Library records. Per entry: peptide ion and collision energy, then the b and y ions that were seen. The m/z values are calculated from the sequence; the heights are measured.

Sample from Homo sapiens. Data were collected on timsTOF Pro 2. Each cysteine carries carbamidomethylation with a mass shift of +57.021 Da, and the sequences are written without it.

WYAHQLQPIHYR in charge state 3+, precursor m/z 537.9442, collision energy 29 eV
338.182, 885 [y2]
343.656, 1000 [b5^2]
421.187, 975 [b3]
464.227, 777 [b7^2]
475.241, 815 [y3]
558.246, 542 [b4]
588.325, 471 [y4]
596.323, 344 [y9^2]
631.841, 433 [y10^2]
685.378, 522 [y5]
686.305, 630 [b5]
719.357, 490 [b11^2]
799.389, 503 [b6]
813.437, 458 [y6]
926.521, 611 [y7]
927.447, 573 [b7]
1054.579, 548 [y8]

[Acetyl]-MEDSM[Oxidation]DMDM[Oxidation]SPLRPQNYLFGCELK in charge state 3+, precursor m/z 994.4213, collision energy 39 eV
389.239, 437 [y3]
418.128, 985 [b3]
505.160, 543 [b4]
652.195, 320 [b5]
684.834, 685 [y11^2]
753.360, 568 [y6]
762.885, 645 [y12^2]
767.222, 563 [b6]
867.953, 701 [y14^2]
898.263, 46 [b7]
911.469, 1000 [y15^2]
984.987, 568 [y16^2]
1108.021, 477 [y18^2]
1143.550, 492 [y9]
1165.534, 482 [y19^2]
1368.662, 528 [y11]

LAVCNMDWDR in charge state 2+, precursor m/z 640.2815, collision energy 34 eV
284.197, 364 [b3]
476.225, 359 [y3]
591.252, 455 [y4]
722.293, 618 [y5]
836.336, 705 [y6]
996.366, 1000 [y7]
1095.435, 841 [y8]
1166.472, 150 [y9]

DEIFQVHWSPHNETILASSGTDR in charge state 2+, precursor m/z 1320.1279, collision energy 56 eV
622.279, 405 [y6]
633.288, 374 [b5]
693.316, 397 [y7]
732.356, 1000 [b6]
806.400, 817 [y8]
869.415, 824 [b7]
919.484, 679 [y9]
1020.532, 527 [y10]
1055.495, 466 [b8]
1142.526, 496 [b9]

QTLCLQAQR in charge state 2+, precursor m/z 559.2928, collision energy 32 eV
303.178, 507 [y2]
343.198, 61 [b3]
374.215, 1000 [y3]
502.273, 291 [y4]
615.357, 602 [y5]
616.312, 378 [b5]
744.371, 487 [b6]
775.388, 602 [y6]
888.472, 521 [y7]
989.520, 311 [y8]

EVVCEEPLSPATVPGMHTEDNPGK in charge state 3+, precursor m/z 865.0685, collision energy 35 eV
229.118, 549 [b2]
591.764, 760 [y11^2]
617.260, 132 [b5]
746.303, 149 [b6]
775.867, 497 [y15^2]
819.383, 413 [y16^2]
924.451, 729 [y18^2]
956.439, 438 [b8]
988.973, 486 [y19^2]
1043.471, 250 [b9]
1053.494, 1000 [y20^2]
1089.988, 302 [b20^2]
1133.509, 80 [y21^2]
1182.521, 417 [y11]

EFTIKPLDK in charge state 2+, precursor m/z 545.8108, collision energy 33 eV
262.140, 490 [y2]
378.166, 892 [b3]
472.277, 1000 [y4]
600.372, 732 [y5]
619.345, 764 [b5]
713.456, 369 [y6]
814.503, 439 [y7]

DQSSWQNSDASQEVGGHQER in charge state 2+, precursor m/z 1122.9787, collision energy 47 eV
432.220, 114 [y3]
569.279, 341 [y4]
626.300, 262 [y5]
683.322, 1000 [y6]
782.390, 469 [y7]
846.338, 231 [b7]
911.433, 241 [y8]
933.370, 552 [b8]
1039.492, 352 [y9]
1048.397, 266 [b9]
1119.434, 328 [b10]
1126.524, 197 [y10]
1197.561, 328 [y11]
1312.588, 159 [y12]
1399.620, 341 [y13]
1513.663, 34 [y14]
1641.721, 176 [y15]

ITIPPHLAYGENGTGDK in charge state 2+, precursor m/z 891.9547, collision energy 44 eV
215.139, 893 [b2]
420.209, 871 [y4]
522.329, 925 [b5]
659.388, 1000 [b6]
772.472, 785 [b7]
777.337, 548 [y8]
940.401, 527 [y9]
1011.438, 774 [y10]
1358.634, 97 [y13]
1455.686, 1000 [y14]